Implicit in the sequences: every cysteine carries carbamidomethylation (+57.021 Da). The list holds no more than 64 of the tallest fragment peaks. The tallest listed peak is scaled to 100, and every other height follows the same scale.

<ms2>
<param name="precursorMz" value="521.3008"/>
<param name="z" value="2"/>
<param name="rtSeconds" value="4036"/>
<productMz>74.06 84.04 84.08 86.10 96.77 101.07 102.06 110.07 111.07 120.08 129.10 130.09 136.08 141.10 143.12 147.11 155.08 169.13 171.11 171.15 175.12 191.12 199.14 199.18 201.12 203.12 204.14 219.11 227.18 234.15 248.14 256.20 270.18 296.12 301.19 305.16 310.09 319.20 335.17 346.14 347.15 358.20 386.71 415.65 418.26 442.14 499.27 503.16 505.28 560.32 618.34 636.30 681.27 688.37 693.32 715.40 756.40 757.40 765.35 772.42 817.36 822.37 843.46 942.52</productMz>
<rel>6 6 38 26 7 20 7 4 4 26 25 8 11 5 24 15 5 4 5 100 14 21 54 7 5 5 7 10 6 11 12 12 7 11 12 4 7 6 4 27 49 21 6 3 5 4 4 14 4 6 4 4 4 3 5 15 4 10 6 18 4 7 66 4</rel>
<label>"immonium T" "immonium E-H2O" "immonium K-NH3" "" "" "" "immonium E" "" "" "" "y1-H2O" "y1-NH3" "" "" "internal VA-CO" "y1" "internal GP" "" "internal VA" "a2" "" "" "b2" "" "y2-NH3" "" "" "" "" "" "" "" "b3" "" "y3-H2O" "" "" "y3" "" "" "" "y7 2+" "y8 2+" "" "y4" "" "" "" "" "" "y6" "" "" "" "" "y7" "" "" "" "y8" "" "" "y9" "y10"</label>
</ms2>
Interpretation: VVAGPAEVTAK (secure, 99%)
Modifications: none; Elemental formula: C46H80N12O15; Error: +0.4 ppm; Share of listed intensity explained: 54%; Cleavages seen: 8 of 10; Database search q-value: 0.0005; Termini: one end was not made by the enzyme

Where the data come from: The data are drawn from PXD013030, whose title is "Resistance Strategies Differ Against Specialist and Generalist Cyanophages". The sample: organism: Synechococcus; treatment: cyanophage infection. Peptides were produced with trypsin as the protease. MS/MS on Q Exactive, fragmentation by HCD.